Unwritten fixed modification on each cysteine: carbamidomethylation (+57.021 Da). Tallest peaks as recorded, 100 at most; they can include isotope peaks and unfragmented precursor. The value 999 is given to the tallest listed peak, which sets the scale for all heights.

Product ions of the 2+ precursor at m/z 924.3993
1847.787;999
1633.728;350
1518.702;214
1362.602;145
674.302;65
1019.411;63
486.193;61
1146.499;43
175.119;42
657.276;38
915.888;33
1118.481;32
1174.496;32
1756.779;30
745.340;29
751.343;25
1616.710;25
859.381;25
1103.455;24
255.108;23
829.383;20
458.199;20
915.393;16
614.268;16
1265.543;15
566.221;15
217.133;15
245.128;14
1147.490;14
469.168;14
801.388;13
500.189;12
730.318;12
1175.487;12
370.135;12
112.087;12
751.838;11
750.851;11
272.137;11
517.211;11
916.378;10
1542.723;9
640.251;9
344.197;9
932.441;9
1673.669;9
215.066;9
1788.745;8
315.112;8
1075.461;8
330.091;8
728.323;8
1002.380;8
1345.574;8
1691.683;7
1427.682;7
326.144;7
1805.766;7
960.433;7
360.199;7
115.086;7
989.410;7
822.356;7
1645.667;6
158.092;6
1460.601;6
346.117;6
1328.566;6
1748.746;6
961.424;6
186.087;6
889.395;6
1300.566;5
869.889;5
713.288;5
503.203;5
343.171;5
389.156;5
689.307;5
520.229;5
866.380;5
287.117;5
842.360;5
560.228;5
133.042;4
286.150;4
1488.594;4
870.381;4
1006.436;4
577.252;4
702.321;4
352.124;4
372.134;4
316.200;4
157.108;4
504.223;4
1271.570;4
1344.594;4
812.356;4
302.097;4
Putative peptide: [+42.0106]-GDDRPFVCNAPGCGQR
How sure: very high, 99%
Modified residues: acetylation on the N-terminus; Precursor mass error: +0.1 ppm; Explained intensity: 90%; Backbone bonds with an ion: 14 of 15; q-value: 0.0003; Precursor neutral mass: 1846.784 Da; Order not shown by the fragments: G14-Q15
Ions assigned:
| m/z | ion |
|---|---|
| 175.119 | y1 |
| 360.199 | y3 |
| 520.229 | y4 |
| 577.252 | y5 |
| 674.302 | y6 |
| 745.340 | y7 |
| 859.381 | y8 |
| 1019.411 | y9 |
| 1118.481 | y10 |
| 1265.543 | y11 |
| 1362.602 | y12 |
| 1518.702 | y13 |
| 1633.728 | y14 |
| 1748.746 | y15 |
| 215.066 | b2 |
| 330.091 | b3 |
| 486.193 | b4 |
| 730.318 | b6 |
| 829.383 | b7 |
| 989.410 | b8 |
| 1103.455 | b9 |
| 1174.496 | b10 |
| 1328.566 | b12 |
| 1488.594 | b13 |
| 1673.669 | b15 |
| 157.108 | y1-H2O |
| 158.092 | y1-NH3 |
| 286.150 | y2-NH3 |
| 343.171 | y3-NH3 |
| 503.203 | y4-NH3 |
| 560.228 | y5-NH3 |
| 657.276 | y6-NH3 |
| 842.360 | y8-NH3 |
| 1002.380 | y9-NH3 |
| 1345.574 | y12-NH3 |
| 751.343 | y13-NH3^2 |
| 1616.710 | y14-NH3 |
| 469.168 | b4-NH3 |
| 566.221 | b5-NH3 |
| 713.288 | b6-NH3 |
| 812.356 | b7-NH3 |
| 302.097 | a3 |
| 458.199 | a4 |
| 702.321 | a6 |
| 801.388 | a7 |
| 961.424 | a8 |
| 1075.461 | a9 |
| 1146.499 | a10 |
| 1300.566 | a12 |
| 1460.601 | a13 |
| 915.393 | precursor-H2O^2 |
| 915.888 | precursor-NH3^2 |
| 1847.787 | precursor |
| 186.087 | int(NA) |
| 217.133 | int(PF-CO) |
| 245.128 | int(PF) |
| 272.137 | int(DR) |
| 315.112 | int(PGC) |
| 344.197 | int(PFV) |
| 346.117 | int(CNA) |
| 372.134 | int(PGCG) |
| 500.189 | int(PGCGQ) |
| 504.223 | int(PFVC) |
| 689.307 | int(PFVCNA) |
| 112.087 | Imm-R-NH3 |
| 133.042 | Imm-C(cam) |

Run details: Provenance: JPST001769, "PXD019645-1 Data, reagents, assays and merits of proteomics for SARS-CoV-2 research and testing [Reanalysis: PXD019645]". Cleaved with trypsin. Spectrometer: Orbitrap Fusion Lumos.